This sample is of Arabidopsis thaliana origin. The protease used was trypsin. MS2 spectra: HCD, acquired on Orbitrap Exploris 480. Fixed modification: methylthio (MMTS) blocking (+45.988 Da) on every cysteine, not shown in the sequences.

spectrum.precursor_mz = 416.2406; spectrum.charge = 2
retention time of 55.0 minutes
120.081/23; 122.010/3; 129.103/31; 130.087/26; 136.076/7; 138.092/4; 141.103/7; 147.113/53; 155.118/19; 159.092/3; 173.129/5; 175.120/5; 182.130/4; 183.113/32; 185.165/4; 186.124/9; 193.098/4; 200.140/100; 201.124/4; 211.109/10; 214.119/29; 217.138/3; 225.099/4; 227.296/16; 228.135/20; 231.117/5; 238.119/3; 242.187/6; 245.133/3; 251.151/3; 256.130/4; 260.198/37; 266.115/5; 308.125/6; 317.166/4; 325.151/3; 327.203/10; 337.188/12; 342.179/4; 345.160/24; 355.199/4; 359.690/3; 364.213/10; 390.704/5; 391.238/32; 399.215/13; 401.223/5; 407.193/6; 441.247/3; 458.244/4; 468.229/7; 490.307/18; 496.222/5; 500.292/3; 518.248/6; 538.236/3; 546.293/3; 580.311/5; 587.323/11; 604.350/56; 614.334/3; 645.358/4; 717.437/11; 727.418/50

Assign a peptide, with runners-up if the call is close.
#1 NLNVMLK [very high]

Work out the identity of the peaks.
y1-H2O 129.10, y1-NH3 130.09, y1 147.11, internal NV-CO 186.12, a2 200.14, b2-NH3 211.11, internal NV 214.12, internal ML-CO 217.14, b2 228.14, internal VM 231.12, y2-H2O 242.19, internal ML 245.13, y2 260.20, b3-NH3 325.15, internal LNV 327.20, b3 342.18, internal NVM 345.16, y3 391.24, b4 441.25, internal LNVM 458.24, y4 490.31, y5-NH3 587.32, y5 604.35, y6 717.44

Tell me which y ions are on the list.
y1, y2, y3, y4, y5 and y6.

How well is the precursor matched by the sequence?
Using the theoretical m/z of 416.2415, one obtains an error of -2.1 ppm.